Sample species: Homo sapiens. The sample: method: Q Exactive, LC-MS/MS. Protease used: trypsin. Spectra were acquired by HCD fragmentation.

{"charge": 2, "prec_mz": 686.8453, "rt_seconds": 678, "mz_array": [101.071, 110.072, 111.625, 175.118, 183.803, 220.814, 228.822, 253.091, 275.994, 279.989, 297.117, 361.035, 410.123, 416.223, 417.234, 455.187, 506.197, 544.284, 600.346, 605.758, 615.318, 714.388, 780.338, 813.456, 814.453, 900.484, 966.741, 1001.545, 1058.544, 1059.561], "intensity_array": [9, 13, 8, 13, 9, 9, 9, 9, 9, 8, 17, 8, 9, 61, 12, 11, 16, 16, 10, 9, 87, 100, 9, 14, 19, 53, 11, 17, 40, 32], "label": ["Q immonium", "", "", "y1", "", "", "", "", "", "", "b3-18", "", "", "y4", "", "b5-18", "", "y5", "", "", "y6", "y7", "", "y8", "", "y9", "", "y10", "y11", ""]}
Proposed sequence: EGQGTSVVAQGPSR
Reliability: 99%
Competing matches: none
Mods: none; Theoretical neutral mass: 1371.6743 Da; Error: +1.3 ppm; Matched intensity: 68%; Backbone bonds with an ion: 9 of 13; Protein match: Sarcosine dehydrogenase, mitochondrial (SARDH, Q9UL12); Measured neutral mass: 1371.676 Da; Order not shown by the fragments: E1-Q3, G11-S13